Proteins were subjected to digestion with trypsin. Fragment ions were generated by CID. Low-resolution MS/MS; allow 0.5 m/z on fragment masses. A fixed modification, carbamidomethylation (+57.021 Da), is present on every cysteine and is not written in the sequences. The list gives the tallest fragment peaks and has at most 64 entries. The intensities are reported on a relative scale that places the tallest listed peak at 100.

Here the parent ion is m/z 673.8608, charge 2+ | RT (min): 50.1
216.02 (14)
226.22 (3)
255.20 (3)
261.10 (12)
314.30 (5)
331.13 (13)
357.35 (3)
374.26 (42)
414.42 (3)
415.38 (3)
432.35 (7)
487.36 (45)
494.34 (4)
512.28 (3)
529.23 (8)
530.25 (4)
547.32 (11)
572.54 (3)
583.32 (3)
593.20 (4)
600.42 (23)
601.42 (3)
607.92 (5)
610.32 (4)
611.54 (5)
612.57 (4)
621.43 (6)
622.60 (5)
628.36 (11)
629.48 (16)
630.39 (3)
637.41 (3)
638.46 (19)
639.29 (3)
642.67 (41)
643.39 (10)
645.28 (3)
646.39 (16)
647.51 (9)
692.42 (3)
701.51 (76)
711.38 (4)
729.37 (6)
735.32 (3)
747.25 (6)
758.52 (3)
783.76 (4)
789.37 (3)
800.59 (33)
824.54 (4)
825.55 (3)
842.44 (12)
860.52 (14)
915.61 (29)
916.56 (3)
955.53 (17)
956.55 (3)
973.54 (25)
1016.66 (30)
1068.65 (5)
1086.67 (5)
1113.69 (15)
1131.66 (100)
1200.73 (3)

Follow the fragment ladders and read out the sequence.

Precursor at m/z 673.8608 and 2+, hence neutral mass 1345.707 Da.

The y series is read from the C-terminus and starts from water plus a proton (19.018):
y2 261.10: +242.08 = a gap that may be E + L/I, or K/Q + N (this step gives no order)
y3 374.26: +113.16 = L/I
y4 487.36: +113.10 = L/I
y5 600.42: +113.06 = L/I
y6 701.51: +101.09 = T
y7 800.59: +99.08 = V
y8 915.61: +115.02 = D
y9 1016.66: +101.05 = T
y10 1131.66: +115.00 = D
What is left from the last y ion to MH+: 215.05 = a gap that may be K/Q + S, or N + T (this step gives no order)

Here is the b series, read from the N-terminus and starting from a proton (1.007):
b2 216.02: +215.01 = a gap that may be K/Q + S, or N + T (this step gives no order)
b3 331.13: +115.11 = D
b4 432.35: +101.22 = T
b5 547.32: +114.97 = D
b6 646.39: +99.07 = V
b7 747.25: +100.86 = T
b8 860.52: +113.27 = L/I
b9 973.54: +113.02 = L/I
b10 1086.67: +113.13 = L/I
b11 1200.73: +114.06 = N
Remainder from the last b ion to MH+ minus water: 127.97 = K/Q

Result: <gap 215.01>DTDVTLLLN(K/Q), incomplete where a mass is shown. Read L as L or I.

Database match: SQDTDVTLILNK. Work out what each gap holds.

Gap 215.01 -> SQ (215.091)
The whole peptide comes to 1345.709 Da, against 1345.707 measured.

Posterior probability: 0.99
Peak annotations:
b2: 216.02
y2: 261.10
b3-NH3: 314.30
b3: 331.13
y3-NH3: 357.35
y3: 374.26
b4: 432.35
y4: 487.36
b5-H2O: 529.23
b5: 547.32
y5: 600.42
y5 M+1: 601.42
b6-H2O: 628.36
b6: 646.39
b6 M+1: 647.51
y6: 701.51
b7-H2O: 729.37
b7: 747.25
y7: 800.59
b8-H2O: 842.44
b8: 860.52
y8: 915.61
y8 M+1: 916.56
b9-H2O: 955.53
b9: 973.54
y9: 1016.66
b10-H2O: 1068.65
b10: 1086.67
y10-H2O: 1113.69
y10: 1131.66
b11: 1200.73